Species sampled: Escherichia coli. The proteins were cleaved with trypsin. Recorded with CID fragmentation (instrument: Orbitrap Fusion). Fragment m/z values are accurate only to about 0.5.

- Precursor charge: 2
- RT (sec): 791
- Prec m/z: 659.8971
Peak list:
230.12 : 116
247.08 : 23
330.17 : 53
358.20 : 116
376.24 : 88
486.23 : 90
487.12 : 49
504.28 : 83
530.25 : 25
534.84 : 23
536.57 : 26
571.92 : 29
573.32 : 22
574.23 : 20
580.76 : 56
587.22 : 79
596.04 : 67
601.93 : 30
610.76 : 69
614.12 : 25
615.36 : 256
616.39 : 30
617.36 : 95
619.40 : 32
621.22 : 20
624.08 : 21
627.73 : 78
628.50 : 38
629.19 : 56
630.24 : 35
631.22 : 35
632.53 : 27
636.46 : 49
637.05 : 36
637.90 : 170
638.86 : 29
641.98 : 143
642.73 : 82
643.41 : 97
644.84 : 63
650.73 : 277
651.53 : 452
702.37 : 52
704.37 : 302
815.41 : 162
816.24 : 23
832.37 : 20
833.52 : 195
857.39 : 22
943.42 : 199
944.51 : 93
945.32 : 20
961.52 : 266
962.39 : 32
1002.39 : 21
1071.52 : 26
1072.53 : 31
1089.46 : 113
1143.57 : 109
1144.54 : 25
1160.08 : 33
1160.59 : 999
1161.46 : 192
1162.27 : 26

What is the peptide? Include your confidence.
[+229.1629]-QQESLQK[+229.1629]
Conf.: firm, 99%
Not ruled out: none found

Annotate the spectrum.
a1	330.17
b1	358.20
y1	376.24
b2	486.23
y2	504.28
a3	587.22
b3	615.36
b3 isotope	616.39
y3	617.36
precursor-H2O++	650.73
b4	702.37
y4	704.37
b5	815.41
b5 isotope	816.24
y5	833.52
b6	943.42
y6	961.52
y6 isotope	962.39

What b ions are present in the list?
b1, b2, b3, b4, b5 and b6.

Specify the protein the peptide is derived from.
Carbamoyl phosphate synthase large chain (carB, P63737), residues 391 to 397.

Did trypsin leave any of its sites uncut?
Missed sites: 0.